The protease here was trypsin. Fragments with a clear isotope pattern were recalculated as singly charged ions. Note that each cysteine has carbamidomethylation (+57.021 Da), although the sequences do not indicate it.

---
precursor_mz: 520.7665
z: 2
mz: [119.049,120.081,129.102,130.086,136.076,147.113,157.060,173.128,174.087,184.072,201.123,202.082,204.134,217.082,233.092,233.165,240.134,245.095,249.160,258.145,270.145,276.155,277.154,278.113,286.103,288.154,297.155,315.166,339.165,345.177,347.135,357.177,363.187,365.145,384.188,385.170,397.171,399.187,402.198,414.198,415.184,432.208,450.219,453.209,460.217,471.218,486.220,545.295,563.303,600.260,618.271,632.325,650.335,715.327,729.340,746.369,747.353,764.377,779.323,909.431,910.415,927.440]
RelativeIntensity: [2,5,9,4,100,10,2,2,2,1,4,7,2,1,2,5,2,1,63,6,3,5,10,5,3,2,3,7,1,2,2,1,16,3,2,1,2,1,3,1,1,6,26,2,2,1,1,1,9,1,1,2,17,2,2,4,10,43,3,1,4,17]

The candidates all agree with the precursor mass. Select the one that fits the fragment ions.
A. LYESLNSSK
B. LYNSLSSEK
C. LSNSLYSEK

The answer is LYNSLSSEK, option B.

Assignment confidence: confident, 99%
Annotation: 129.10 y_1-H2O+, 130.09 y_1-NH3+, 136.08 Imm-Y, 147.11 y_1+, 173.13 int SL-CO, 174.09 int NS-CO, 184.07 int NS-H2O, 201.12 int SL, 202.08 int NS, 217.08 int SE, 249.16 a_2+, 258.15 y_2-H2O+, 270.15 int SLS-H2O, 276.16 y_2+, 277.15 b_2+, 278.11 int YN, 288.15 int SLS, 297.16 int NSL-H2O, 315.17 int NSL, 345.18 y_3-H2O+, 347.14 int YNS-H2O, 363.19 y_3+, 365.15 int YNS, 402.20 int NSLS, 432.21 y_4-H2O+, 450.22 y_4+, 460.22 b_4-H2O+, 545.30 y_5-H2O+, 563.30 y_5+, 632.33 y_6-H2O+, 650.34 y_6+, 746.37 y_7-H2O+, 764.38 y_7+, 909.43 y_8-H2O+, 910.42 y_8-NH3+, 927.44 y_8+